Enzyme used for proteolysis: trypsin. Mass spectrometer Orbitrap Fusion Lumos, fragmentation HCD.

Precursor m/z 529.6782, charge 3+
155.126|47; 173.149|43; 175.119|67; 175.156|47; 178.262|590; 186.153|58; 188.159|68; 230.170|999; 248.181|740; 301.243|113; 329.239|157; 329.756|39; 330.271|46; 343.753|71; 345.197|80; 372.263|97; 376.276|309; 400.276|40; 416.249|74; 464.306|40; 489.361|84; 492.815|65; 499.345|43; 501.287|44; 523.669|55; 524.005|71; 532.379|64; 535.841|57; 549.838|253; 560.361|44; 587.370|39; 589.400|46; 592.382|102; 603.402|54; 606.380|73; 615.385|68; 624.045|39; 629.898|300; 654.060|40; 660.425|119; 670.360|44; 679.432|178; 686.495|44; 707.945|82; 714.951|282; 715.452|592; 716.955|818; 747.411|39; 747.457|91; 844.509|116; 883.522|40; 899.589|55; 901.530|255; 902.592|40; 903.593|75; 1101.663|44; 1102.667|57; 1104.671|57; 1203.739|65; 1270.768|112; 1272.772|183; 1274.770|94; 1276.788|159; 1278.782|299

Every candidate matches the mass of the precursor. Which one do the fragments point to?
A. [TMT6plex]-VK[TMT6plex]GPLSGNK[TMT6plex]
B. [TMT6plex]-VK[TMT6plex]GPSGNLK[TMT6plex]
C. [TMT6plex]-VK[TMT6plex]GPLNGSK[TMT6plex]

The answer is B. How many b and y ions match? 10 for A, 16 for B and 10 for C.

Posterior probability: 0.99
Ion assignments: y1 = 376.276 | y2 = 489.361 | y3 = 603.402 | y4 = 660.425 | y5 = 747.457 | y6 = 844.509 | y7 = 901.530 | y8²⁺ = 629.898 | b1 = 329.239 | b2 = 686.495 | b2²⁺ = 343.753 | b3²⁺ = 372.263 | b5²⁺ = 464.306 | b6²⁺ = 492.815 | b7²⁺ = 549.838 | b8²⁺ = 606.380 | y7-H2O = 883.522 | a1 = 301.243 | parent-NH3³⁺ = 524.005 | whole tag = 230.170